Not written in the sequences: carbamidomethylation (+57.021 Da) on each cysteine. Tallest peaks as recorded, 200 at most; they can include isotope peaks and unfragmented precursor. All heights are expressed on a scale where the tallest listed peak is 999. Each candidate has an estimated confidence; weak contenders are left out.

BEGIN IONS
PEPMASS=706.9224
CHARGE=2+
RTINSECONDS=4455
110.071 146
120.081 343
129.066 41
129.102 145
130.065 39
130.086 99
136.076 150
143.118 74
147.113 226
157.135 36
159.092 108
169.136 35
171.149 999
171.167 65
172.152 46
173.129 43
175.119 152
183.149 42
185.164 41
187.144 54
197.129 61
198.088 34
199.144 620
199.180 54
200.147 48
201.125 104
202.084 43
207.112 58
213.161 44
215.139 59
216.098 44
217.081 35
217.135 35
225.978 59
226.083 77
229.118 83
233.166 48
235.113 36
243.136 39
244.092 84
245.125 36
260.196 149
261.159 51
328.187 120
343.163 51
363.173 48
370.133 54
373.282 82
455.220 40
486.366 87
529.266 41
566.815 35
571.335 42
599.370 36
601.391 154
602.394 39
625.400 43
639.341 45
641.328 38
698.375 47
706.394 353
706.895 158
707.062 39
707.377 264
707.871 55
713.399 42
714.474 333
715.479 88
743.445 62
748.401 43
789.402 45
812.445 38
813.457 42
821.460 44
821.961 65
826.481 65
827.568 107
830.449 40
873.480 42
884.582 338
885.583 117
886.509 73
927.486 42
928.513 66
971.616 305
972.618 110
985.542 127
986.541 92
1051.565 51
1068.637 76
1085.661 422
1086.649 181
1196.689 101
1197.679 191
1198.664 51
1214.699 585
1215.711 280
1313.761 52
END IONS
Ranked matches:
1. VVENSGILDLLIK, 99%
Modified residues: none
Elemental formula: C64H113N15O20
Mass error: +1.1 ppm
Bond coverage: 12 of 12
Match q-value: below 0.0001
Precursor neutral mass: 1411.830 Da
Order not shown by the fragments: none
Fragment ions:
mz,ion
129.102,y(1)-H2O
130.086,y(1)-NH3
147.113,y(1)
171.149,a(2)
172.152,a(2) 13C
199.144,b(2)
200.147,b(2) 13C
201.125,int(VE-CO)
202.084,int(NS)
216.098,int(EN-CO)
226.083,int(EN-H2O)
229.118,int(VE)
244.092,int(EN)
260.196,y(2)
328.187,b(3)
343.163,int(VEN)
373.282,y(3)
486.366,y(4)
529.266,b(5)
601.391,y(5)
602.394,y(5) 13C
714.474,y(6)
715.479,y(6) 13C
812.445,b(8)
827.568,y(7)
884.582,y(8)
885.583,y(8) 13C
927.486,b(9)
971.616,y(9)
972.618,y(9) 13C
1068.637,y(10)-NH3
1085.661,y(10)
1196.689,y(11)-H2O
1197.679,y(11)-NH3
1214.699,y(11)
1215.711,y(11) 13C
1313.761,y(12)

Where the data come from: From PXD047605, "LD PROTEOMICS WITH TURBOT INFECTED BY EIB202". organism=Scophthalmus maximus. Proteins were subjected to digestion with trypsin. Recorded with HCD fragmentation (instrument: Q Exactive HF).